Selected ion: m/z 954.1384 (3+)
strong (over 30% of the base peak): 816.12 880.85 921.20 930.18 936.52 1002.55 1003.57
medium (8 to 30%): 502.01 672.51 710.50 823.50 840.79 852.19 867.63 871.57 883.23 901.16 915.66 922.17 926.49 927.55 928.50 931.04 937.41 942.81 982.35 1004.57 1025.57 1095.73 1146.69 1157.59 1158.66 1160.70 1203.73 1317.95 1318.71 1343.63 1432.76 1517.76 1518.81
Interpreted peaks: y9 at 1002.55, y11 +GV at 1158.66, y14 +PDF at 1517.76, y16++ +HW at 921.20, y21+++ at 840.79, b9 at 1157.59, b10 +W at 1343.63, b14++ at 880.85, b15++ +V at 930.18, b14-H2O++ at 871.57, y9++ or b8-H2O++ at 502.01, b10++ or y6-H2O at 672.51, y9 13C at 1003.57, y14 13C at 1518.81
Candidates:
#1 EVIHYNYTHWPDFGVPQSPSVFLK, fairly high, 90%
Calculated monoisotopic mass: 2859.4021 Da; Error: -3.0 ppm; Backbone bonds with an ion: 7 of 23; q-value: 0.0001; Measured neutral mass: 2859.393 Da

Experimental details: Sample species: Magallana gigas. The protease used was trypsin. Expect fragment mass errors of up to 0.5 m/z.